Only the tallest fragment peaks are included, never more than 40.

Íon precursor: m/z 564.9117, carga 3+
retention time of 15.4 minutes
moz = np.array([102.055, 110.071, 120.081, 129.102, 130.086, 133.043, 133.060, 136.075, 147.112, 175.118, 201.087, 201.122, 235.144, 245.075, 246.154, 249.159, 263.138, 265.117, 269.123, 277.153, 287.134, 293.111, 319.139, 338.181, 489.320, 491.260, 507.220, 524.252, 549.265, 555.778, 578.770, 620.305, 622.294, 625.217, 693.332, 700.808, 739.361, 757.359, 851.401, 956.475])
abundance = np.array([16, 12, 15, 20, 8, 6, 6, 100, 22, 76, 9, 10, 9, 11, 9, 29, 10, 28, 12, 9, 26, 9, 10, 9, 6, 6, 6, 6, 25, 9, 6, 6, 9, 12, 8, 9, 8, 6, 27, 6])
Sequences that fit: {"YEDEAEAQHLEC[+57.0215]AK": 0.99}
PTMs: carbamidomethylation on C12
Elemental formula: C70H105N19O28S
Monoisotopic mass: 1691.7097 Da
Precursor error: +2.1 ppm
Matched intensity: 43%
Bonds covered: 6 of 13
Residues the ladder does not order: Y1-E2, D3-E4, A5-Q8, E11-A13
Fragment assignments: immonium E 102.06, immonium H 110.07, y1-H2O 129.10, y1-NH3 130.09, immonium C(cam) 133.04, immonium Y 136.08, y1 147.11, y2-NH3 201.12, a2 265.12, b2 293.11, y4 507.22, y10²⁺ 578.77, y5 620.31, y12²⁺ 700.81, y6-H2O 739.36, y6 757.36

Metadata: Sample from Arabidopsis thaliana. Sample details: material: anthers; time: flower stage 12-15; genotype: QQS overexpression (35S:QQS-Flag); extract: anti-FLAG immunoprecipitation. Proteins were subjected to digestion with trypsin. The mass spectrometer used was LTQ, with HCD as the fragmentation method.